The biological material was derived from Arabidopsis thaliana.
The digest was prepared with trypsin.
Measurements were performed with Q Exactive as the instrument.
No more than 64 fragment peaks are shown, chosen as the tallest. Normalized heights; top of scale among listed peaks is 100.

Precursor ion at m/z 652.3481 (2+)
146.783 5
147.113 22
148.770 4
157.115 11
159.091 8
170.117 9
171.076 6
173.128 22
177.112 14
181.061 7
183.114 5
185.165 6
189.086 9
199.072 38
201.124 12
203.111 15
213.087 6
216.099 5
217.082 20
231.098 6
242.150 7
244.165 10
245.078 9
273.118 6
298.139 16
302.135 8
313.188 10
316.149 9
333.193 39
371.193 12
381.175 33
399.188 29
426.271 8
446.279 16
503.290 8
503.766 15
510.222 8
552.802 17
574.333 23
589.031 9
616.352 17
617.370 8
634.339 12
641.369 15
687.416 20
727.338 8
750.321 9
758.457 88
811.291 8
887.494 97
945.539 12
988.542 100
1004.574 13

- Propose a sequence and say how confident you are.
  ESVTEALQLWK
Certainty: very high, 99%
Close rivals: nothing close

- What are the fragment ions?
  {"147.113": "y1", "159.091": "imm(W)", "173.128": "int(VT-CO)", "183.114": "int(VT-H2O)", "189.086": "a2", "199.072": "b2-H2O", "201.124": "int(VT)", "213.087": "int(TE-H2O)", "217.082": "b2", "231.098": "int(TE)", "242.150": "int(LQ)", "298.139": "b3-H2O", "302.135": "int(TEA)", "313.188": "int(ALQ)", "316.149": "b3", "333.193": "y2", "399.188": "b4-H2O", "426.271": "int(ALQL)", "446.279": "y3", "574.333": "y4", "687.416": "y5", "758.457": "y6", "887.494": "y7", "988.542": "y8"}

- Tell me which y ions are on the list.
  y1, y2, y3, y4, y5, y6, y7 and y8.